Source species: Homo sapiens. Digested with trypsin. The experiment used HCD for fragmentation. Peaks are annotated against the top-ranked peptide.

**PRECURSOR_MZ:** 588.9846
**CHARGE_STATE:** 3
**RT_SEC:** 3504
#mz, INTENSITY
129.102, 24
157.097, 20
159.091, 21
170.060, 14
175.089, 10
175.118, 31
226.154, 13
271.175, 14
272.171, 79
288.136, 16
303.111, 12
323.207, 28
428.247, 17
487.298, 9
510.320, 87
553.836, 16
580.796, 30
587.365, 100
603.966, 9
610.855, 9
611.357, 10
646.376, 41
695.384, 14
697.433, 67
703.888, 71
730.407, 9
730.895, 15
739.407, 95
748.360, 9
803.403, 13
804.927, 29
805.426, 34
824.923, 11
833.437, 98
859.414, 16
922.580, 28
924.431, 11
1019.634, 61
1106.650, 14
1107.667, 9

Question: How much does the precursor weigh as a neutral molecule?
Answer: The value is 1763.932 Da, the product of (m/z − 1.00728) and 3.

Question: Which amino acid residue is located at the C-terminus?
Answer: Arginine, i.e. R.

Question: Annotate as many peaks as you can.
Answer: a2 129.102; b2 157.097; y1 175.118; internal-PK 226.154; y2 272.171; b3 288.136; internal-PPK 323.207; y4 487.298; y9^2 510.320; y10^2 553.836; y11^2 610.855; y11^2+i 611.357; y12^2 646.376; y6 697.433; y13^2 703.888; y14-18^2 730.407; y14-17^2 730.895; y14^2 739.407; y15^2 804.927; y15^2+i 805.426; y16-17^2 824.923; y16^2 833.437; y8 922.580; y9 1019.634

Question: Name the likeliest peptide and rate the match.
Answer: VGMADANSPPKPLSKPR (0.99)

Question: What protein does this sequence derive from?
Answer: DNA (cytosine-5)-methyltransferase 1 (DNMT1, P26358), residues 120 to 136.

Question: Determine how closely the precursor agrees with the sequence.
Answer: Compared with the calculated m/z (588.9857), the error amounts to -1.8 ppm.